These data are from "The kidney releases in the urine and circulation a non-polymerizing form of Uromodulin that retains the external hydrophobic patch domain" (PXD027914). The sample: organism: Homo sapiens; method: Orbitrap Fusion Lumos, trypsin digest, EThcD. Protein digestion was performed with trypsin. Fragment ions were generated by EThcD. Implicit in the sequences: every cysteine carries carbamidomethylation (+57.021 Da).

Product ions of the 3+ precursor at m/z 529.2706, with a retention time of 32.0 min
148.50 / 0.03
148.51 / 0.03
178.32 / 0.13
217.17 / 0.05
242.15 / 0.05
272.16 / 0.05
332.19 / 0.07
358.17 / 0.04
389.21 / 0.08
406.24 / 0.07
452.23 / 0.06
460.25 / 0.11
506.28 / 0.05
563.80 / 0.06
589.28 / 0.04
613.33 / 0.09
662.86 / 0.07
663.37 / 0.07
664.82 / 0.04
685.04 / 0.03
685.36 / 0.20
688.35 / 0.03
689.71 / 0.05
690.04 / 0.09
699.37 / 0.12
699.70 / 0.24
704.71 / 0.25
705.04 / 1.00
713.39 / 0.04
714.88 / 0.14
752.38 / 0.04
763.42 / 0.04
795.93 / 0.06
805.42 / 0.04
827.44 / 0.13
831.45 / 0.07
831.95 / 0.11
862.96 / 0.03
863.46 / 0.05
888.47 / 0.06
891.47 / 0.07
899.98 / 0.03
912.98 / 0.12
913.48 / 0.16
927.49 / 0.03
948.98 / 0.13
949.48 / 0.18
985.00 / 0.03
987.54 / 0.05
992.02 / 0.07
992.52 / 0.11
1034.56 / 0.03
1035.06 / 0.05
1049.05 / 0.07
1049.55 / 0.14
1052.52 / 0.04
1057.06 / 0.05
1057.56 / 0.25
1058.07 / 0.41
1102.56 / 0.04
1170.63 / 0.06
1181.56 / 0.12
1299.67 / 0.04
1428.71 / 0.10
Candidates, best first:
* LQFEGDKVVHEER, probability 0.90
Modified residues: none
Calculated monoisotopic mass: 1584.7896 Da
Mass error: +0.2 ppm
Fragment annotation:
mz,ion
242.15,b2
389.21,b3
406.24,c3
664.82,z11 2+
752.38,z6
1052.52,z9
1170.63,c10
1181.56,z10
1299.67,c11
1428.71,c12